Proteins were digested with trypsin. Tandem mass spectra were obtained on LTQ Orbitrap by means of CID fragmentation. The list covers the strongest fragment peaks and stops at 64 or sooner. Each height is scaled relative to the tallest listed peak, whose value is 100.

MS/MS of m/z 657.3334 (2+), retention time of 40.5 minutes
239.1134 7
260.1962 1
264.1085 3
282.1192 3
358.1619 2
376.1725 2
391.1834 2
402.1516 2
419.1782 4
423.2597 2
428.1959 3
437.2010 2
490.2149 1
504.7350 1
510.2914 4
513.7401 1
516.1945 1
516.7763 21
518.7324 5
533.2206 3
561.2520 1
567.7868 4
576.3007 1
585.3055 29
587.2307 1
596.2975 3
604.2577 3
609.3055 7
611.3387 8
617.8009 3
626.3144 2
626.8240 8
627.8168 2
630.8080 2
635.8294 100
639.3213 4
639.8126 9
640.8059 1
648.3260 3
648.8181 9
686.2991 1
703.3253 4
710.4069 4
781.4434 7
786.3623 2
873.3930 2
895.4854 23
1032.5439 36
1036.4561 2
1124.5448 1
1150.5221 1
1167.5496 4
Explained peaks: 260.1962 (y2), 264.1085 (b2-H2O), 282.1192 (b2), 391.1834 (a3), 419.1782 (b3), 423.2597 (y3), 437.2010 (b8-H2O(2+)), 510.2914 (y4), 516.1945 (b4-NH3), 516.7763 (y9(2+)), 518.7324 (b9-H2O(2+)), 533.2206 (b4), 576.3007 (y10-H2O(2+)), 585.3055 (y10(2+)), 587.2307 (b5-NH3), 604.2577 (b5), 611.3387 (y5), 648.3260 (p-H2O(2+)), 648.8181 (p-NH3(2+)), 686.2991 (b6-NH3), 703.3253 (b6), 710.4069 (y6), 781.4434 (y7), 786.3623 (b7-H2O), 873.3930 (b8-H2O), 895.4854 (y8), 1032.5439 (y9), 1036.4561 (b9-H2O), 1150.5221 (b10-NH3), 1167.5496 (b10)
Call: [+43.0058]-THHNAVTSYLK
How sure: likely
Also possible: none